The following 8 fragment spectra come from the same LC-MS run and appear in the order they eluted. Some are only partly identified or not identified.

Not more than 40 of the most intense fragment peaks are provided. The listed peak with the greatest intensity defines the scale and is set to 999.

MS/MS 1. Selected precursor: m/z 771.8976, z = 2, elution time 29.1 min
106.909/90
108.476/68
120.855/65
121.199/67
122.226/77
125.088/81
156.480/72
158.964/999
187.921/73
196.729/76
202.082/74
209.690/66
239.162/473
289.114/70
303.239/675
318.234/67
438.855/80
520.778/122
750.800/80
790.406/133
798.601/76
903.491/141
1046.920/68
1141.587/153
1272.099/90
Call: SNSITHITNGVSGGAK (probable, 90%)
Backbone bonds with an ion: 6 of 15
Peak assignments:
106.909/90 = ?
108.476/68 = ?
120.855/65 = ?
121.199/67 = ?
122.226/77 = ?
125.088/81 = ?
156.480/72 = ?
158.964/999 = ?
187.921/73 = ?
196.729/76 = ?
202.082/74 = b(2)
209.690/66 = ?
239.162/473 = ?
289.114/70 = b(3)
303.239/675 = ?
318.234/67 = ?
438.855/80 = ?
520.778/122 = y(11)++
750.800/80 = ?
790.406/133 = y(9)
798.601/76 = ?
903.491/141 = y(10)
1046.920/68 = ?
1141.587/153 = y(12)
1272.099/90 = ?

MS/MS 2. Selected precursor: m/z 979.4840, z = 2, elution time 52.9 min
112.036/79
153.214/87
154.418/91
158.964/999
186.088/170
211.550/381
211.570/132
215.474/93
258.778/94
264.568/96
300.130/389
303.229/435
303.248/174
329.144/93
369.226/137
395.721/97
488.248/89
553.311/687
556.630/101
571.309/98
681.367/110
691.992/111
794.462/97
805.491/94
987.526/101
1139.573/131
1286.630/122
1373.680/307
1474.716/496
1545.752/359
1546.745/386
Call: ANNLATSFTEDLQPSPPR (secure, 99%)
Backbone bonds with an ion: 11 of 17
Peak assignments:
112.036/79 = ?
153.214/87 = ?
154.418/91 = ?
158.964/999 = ?
186.088/170 = b(2)
211.550/381 = ?
211.570/132 = ?
215.474/93 = ?
258.778/94 = ?
264.568/96 = ?
300.130/389 = b(3)
303.229/435 = ?
303.248/174 = ?
329.144/93 = ?
369.226/137 = y(3)
395.721/97 = ?
488.248/89 = ?
553.311/687 = y(5)
556.630/101 = ?
571.309/98 = ?
681.367/110 = y(6)
691.992/111 = ?
794.462/97 = y(7)
805.491/94 = ?
987.526/101 = ?
1139.573/131 = y(10)
1286.630/122 = y(11)
1373.680/307 = y(12)
1474.716/496 = y(13)
1545.752/359 = y(14)
1546.745/386 = y(14) 13C

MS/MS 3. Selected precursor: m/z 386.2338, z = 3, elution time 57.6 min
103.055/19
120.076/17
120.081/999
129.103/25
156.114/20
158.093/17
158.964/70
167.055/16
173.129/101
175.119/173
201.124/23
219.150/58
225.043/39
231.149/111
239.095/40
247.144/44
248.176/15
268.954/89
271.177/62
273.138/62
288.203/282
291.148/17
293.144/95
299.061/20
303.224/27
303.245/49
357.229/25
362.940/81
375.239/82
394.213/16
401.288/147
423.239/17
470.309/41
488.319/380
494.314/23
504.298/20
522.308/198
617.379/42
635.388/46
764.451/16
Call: KFVFFSILR (secure, 99%)
Backbone bonds with an ion: 6 of 8
Peak assignments:
103.055/19 = ?
120.076/17 = ?
120.081/999 = immonium F
129.103/25 = ?
156.114/20 = ?
158.093/17 = y(1)-NH3
158.964/70 = ?
167.055/16 = ?
173.129/101 = int SI-CO
175.119/173 = y(1)
201.124/23 = int SI
219.150/58 = int FV-CO
225.043/39 = ?
231.149/111 = ?
239.095/40 = ?
247.144/44 = int FV
248.176/15 = a(2)
268.954/89 = ?
271.177/62 = y(2)-NH3
273.138/62 = ?
288.203/282 = y(2)
291.148/17 = ?
293.144/95 = ?
299.061/20 = ?
303.224/27 = ?
303.245/49 = ?
357.229/25 = b(3)-H2O
362.940/81 = ?
375.239/82 = b(3)
394.213/16 = int FVF
401.288/147 = y(3)
423.239/17 = ?
470.309/41 = y(4)-H2O
488.319/380 = y(4)
494.314/23 = a(4)
504.298/20 = b(4)-H2O
522.308/198 = b(4)
617.379/42 = y(5)-H2O
635.388/46 = y(5)
764.451/16 = y(6)-H2O

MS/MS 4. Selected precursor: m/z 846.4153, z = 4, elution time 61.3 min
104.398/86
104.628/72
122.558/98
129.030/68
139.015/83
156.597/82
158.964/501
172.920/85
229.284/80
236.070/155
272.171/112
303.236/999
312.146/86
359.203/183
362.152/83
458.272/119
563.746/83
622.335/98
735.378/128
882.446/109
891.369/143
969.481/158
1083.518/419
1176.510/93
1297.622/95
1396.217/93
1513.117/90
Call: AAEYM(+15.99)THAPLGSLNSVGGVITDVNSFNYVSPR (probable, 90%)
Backbone bonds with an ion: 9 of 31
Peak assignments:
104.398/86 = ?
104.628/72 = ?
122.558/98 = ?
129.030/68 = ?
139.015/83 = ?
156.597/82 = ?
158.964/501 = ?
172.920/85 = ?
229.284/80 = ?
236.070/155 = ?
272.171/112 = y(2)
303.236/999 = ?
312.146/86 = ?
359.203/183 = y(3)
362.152/83 = ?
458.272/119 = y(4)
563.746/83 = ?
622.335/98 = ?
735.378/128 = y(6)
882.446/109 = y(7)
891.369/143 = b(8)
969.481/158 = y(8)
1083.518/419 = y(9)
1176.510/93 = ?
1297.622/95 = y(11)
1396.217/93 = ?
1513.117/90 = ?

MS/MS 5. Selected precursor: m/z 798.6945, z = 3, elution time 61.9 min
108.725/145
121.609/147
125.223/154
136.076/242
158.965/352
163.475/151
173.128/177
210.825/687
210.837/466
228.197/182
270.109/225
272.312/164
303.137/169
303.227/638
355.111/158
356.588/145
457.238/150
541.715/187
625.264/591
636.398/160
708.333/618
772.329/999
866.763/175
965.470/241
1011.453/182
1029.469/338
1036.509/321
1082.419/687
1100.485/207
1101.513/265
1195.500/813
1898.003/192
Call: YDYHFSPGDIVAGTVFSM(+15.99)ESR (probable, 90%)
Backbone bonds with an ion: 6 of 20
Peak assignments:
108.725/145 = ?
121.609/147 = ?
125.223/154 = ?
136.076/242 = immonium Y
158.965/352 = ?
163.475/151 = ?
173.128/177 = ?
210.825/687 = ?
210.837/466 = ?
228.197/182 = ?
270.109/225 = int PGD
272.312/164 = ?
303.137/169 = ?
303.227/638 = ?
355.111/158 = ?
356.588/145 = ?
457.238/150 = ?
541.715/187 = b(9)++
625.264/591 = y(5)
636.398/160 = ?
708.333/618 = y(6)-CH4SO
772.329/999 = y(6)
866.763/175 = ?
965.470/241 = y(9)-CH4SO
1011.453/182 = y(9)-H2O
1029.469/338 = y(9)
1036.509/321 = y(10)-CH4SO
1082.419/687 = b(9)
1100.485/207 = y(10)
1101.513/265 = ?
1195.500/813 = b(10)
1898.003/192 = ?

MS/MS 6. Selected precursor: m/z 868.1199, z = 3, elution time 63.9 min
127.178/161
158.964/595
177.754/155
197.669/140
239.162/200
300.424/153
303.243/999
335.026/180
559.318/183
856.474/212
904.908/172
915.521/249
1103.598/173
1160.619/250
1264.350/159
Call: ASTQAIDGFPVVQQGSTATALLVGDR (uncertain, 60%)
Peak assignments:
127.178/161 = ?
158.964/595 = ?
177.754/155 = ?
197.669/140 = ?
239.162/200 = ?
300.424/153 = ?
303.243/999 = ?
335.026/180 = ?
559.318/183 = y(5)
856.474/212 = y(17)++
904.908/172 = ?
915.521/249 = y(9)
1103.598/173 = y(11)
1160.619/250 = y(12)
1264.350/159 = ?

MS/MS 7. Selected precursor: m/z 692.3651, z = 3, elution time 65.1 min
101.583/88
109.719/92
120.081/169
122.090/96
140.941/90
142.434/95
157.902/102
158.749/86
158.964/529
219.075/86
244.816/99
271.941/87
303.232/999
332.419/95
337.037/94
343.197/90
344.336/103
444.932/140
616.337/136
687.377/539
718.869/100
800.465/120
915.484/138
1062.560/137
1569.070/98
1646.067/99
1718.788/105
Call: ISAAINSEQVFDIAAQEIR (probable, 90%)
Backbone bonds with an ion: 6 of 18
Peak assignments:
101.583/88 = ?
109.719/92 = ?
120.081/169 = immonium F
122.090/96 = ?
140.941/90 = ?
142.434/95 = ?
157.902/102 = ?
158.749/86 = ?
158.964/529 = ?
219.075/86 = ?
244.816/99 = ?
271.941/87 = ?
303.232/999 = ?
332.419/95 = ?
337.037/94 = ?
343.197/90 = b(4)
344.336/103 = ?
444.932/140 = ?
616.337/136 = y(5)
687.377/539 = y(6)
718.869/100 = ?
800.465/120 = y(7)
915.484/138 = y(8)
1062.560/137 = y(9)
1569.070/98 = ?
1646.067/99 = ?
1718.788/105 = ?

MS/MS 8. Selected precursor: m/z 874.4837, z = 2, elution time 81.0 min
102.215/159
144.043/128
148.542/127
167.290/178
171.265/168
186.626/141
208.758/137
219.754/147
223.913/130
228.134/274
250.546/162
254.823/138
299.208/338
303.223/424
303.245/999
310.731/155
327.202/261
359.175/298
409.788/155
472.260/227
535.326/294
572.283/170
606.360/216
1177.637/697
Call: VAGVMIAC(+57.02)NILAIAFGK (probable, 90%)
Backbone bonds with an ion: 5 of 16
Peak assignments:
102.215/159 = ?
144.043/128 = ?
148.542/127 = ?
167.290/178 = ?
171.265/168 = ?
186.626/141 = ?
208.758/137 = ?
219.754/147 = ?
223.913/130 = ?
228.134/274 = b(3)
250.546/162 = ?
254.823/138 = ?
299.208/338 = a(4)
303.223/424 = ?
303.245/999 = ?
310.731/155 = ?
327.202/261 = b(4)
359.175/298 = int AGVM
409.788/155 = ?
472.260/227 = ?
535.326/294 = y(5)
572.283/170 = ?
606.360/216 = y(6)
1177.637/697 = y(11)

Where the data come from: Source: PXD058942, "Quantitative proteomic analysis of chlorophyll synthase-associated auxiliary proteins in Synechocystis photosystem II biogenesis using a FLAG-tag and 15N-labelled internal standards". The biological source of the sample is Synechocystis sp. PCC 6803. The study examines how chlorophyll synthase (ChlG) associates with Ycf39 and the high-light-inducible proteins HliC and HliD during photosystem II biogenesis in Synechocystis. FLAG-tagged ChlG complexes were pulled down from thylakoid membranes and quantified by mass spectrometry against 15N-labelled artificial protein standards. The deposited runs are two replicate pulldowns from the HliC knock-out strain after a shift to high light. Experimental condition: strain: FLAG-ChlG/ΔchlG/ΔhliC; genotype: FLAG-tagged ChlG, chlG deletion, hliC knockout; material: thylakoid membranes; treatment: high light (300 µmol photons m-2 s-1); time: 2 h high light; medium: BG11; extract: anti-FLAG pulldown of FLAG-ChlG complexes. Protease for the digest: trypsin. The measurements were made on Q Exactive HF.